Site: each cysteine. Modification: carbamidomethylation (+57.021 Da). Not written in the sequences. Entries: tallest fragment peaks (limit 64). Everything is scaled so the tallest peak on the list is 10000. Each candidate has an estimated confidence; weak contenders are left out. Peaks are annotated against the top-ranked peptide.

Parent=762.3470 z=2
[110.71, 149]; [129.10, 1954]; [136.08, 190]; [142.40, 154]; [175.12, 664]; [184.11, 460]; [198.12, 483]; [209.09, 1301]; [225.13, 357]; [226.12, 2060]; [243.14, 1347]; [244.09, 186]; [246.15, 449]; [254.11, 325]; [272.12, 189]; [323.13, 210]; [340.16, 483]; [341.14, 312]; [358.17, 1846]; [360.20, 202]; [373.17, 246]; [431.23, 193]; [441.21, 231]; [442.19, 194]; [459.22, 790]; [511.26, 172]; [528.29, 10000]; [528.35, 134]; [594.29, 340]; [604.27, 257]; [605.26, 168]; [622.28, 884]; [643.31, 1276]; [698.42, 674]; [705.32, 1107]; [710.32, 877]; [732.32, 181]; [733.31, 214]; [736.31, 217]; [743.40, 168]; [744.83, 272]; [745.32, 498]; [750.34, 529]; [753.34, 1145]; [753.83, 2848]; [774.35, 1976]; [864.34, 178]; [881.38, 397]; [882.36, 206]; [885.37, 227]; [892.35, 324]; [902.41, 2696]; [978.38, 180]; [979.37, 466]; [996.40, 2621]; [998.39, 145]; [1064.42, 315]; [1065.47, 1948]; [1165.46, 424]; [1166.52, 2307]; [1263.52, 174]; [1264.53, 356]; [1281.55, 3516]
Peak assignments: 175.12 y1 +R | 246.15 y2 +A | 360.20 y3 +N | 528.29 y5 +PA | 643.31 y6 +D | 774.35 y7 +M | 902.41 y8 +Q | 1065.47 y9 +Y | 1166.52 y10 +T | 1281.55 y11 +D | 705.32 y12^2 +K | 243.14 b2 +NK | 358.17 b3 +D | 459.22 b4 +T | 622.28 b5 +Y | 750.34 b6 +Q | 881.38 b7 +M | 996.40 b8 +D | 511.26 y5-NH3 | 1264.53 y11-NH3 | 225.13 b2-H2O | 226.12 b2-NH3 | 340.16 b3-H2O | 341.14 b3-NH3 | 441.21 b4-H2O | 442.19 b4-NH3 | 604.27 b5-H2O | 605.26 b5-NH3 | 732.32 b6-H2O | 733.31 b6-NH3 | 864.34 b7-NH3 | 979.37 b8-NH3 | 431.23 a4 | 594.29 a5 | 753.34 p-H2O^2 | 753.83 p-NH3^2 | 136.08 Imm-Y
Sequence: NKDTYQMDPANAR
Posterior probability: 99%
Precursor mass error: -2.6 ppm
Intensity explained: 81%
Bonds covered: 11 of 12
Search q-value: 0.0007
Peptide ends: one end was not made by the enzyme
Residues whose order the peaks leave open: P9-A10

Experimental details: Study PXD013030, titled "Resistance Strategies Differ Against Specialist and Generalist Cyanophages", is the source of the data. Digest: trypsin. Data were collected with HCD fragmentation on Q Exactive.